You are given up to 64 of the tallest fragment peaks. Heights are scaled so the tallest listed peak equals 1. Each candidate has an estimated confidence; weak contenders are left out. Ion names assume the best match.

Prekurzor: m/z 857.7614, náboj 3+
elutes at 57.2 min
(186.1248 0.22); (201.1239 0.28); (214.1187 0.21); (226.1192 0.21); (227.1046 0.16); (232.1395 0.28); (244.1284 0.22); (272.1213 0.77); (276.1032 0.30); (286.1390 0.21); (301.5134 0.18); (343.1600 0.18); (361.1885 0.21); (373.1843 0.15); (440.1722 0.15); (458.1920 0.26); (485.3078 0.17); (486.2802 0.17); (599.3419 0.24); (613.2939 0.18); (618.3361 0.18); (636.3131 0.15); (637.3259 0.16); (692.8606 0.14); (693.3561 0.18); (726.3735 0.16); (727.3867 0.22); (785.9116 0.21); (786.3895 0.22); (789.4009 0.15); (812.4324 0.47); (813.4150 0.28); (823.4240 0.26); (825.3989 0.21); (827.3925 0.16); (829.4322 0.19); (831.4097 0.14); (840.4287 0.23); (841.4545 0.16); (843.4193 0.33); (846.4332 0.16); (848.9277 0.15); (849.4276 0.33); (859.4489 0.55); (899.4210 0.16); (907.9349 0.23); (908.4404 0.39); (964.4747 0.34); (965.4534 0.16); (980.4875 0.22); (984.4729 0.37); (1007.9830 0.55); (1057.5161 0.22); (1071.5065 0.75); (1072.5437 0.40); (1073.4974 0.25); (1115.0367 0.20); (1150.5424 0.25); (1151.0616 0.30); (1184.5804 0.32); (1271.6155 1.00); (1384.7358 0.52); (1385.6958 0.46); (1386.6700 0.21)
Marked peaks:
201.1239,SI internal
232.1395,y2+
244.1284,a3+
272.1213,b3+
286.1390,VAD internal
343.1600,b4+
440.1722,b5-H2O+
458.1920,b5+
618.3361,y5+
636.3131,y11++
692.8606,y12++
693.3561,y12++ M+1
785.9116,y14++
812.4324,y6+
843.4193,y15++
899.4210,y16-NH3++
907.9349,y16++
908.4404,y16++ M+1
964.4747,y17++
984.4729,y8+
1007.9830,y18++
1057.5161,y19++
1071.5065,y9+
1115.0367,y20++
1150.5424,y21++
1184.5804,y10+
1271.6155,y11+
Plausible peptides:
* DGVADVSIEDSVISLSGDH(cam)C(cam)IIGR (0.80)
* DGVADVSIEDSVISLSGD(cam)HC(cam)IIGR (0.05)
The fragments leave the site open.
Protein's organism: Homo sapiens

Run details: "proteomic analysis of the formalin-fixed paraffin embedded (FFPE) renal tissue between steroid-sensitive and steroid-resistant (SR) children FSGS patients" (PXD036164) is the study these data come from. The biological source of the sample is Homo sapiens. Conditions of this sample: material: kidney biopsy, formalin-fixed paraffin-embedded; clinical group: focal segmental glomerulosclerosis (children). Digestion: trypsin. Which instrument and fragmentation? Q Exactive HF and HCD.